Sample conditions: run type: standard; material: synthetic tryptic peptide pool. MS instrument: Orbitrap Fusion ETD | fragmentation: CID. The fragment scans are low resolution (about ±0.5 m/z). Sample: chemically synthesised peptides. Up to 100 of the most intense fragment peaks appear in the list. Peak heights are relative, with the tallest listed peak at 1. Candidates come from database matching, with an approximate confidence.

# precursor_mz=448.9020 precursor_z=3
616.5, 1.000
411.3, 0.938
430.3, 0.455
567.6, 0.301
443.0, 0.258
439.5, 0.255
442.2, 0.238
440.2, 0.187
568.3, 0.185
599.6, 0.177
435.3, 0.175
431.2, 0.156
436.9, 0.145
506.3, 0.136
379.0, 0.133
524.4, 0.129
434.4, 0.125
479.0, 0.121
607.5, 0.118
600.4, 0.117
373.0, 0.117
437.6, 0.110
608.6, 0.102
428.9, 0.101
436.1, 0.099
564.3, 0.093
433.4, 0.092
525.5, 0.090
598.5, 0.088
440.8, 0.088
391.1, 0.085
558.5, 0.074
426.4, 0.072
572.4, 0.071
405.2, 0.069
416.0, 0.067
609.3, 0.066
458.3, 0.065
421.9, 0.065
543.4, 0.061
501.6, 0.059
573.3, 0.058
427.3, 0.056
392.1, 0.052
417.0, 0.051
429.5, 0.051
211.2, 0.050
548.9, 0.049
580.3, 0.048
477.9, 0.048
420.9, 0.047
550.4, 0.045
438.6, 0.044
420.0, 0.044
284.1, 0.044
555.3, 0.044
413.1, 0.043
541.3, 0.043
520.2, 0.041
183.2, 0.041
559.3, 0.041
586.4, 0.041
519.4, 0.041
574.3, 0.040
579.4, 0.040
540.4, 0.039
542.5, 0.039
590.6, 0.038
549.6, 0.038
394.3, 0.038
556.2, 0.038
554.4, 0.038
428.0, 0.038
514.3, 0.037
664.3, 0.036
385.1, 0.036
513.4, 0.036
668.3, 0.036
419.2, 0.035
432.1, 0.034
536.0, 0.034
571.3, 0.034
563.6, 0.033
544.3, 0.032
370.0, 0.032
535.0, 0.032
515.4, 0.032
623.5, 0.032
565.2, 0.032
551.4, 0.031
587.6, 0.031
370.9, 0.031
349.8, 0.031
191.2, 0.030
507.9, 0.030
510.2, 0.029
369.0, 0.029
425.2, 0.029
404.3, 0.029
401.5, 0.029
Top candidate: LPSHELTHPGEK
Match confidence: 0.99
Matched intensity: 37%
Termini: one end was not made by the enzyme
Peaks accounted for:
616.5 → y11^2+
411.3 → y11^3+
430.3 → y4
443.0 → precursor-H2O^3+
568.3 → y10^2+
435.3 → b4
431.2 → y4 isotope
524.4 → y9^2+
564.3 → b5
211.2 → b2
565.2 → b5 isotope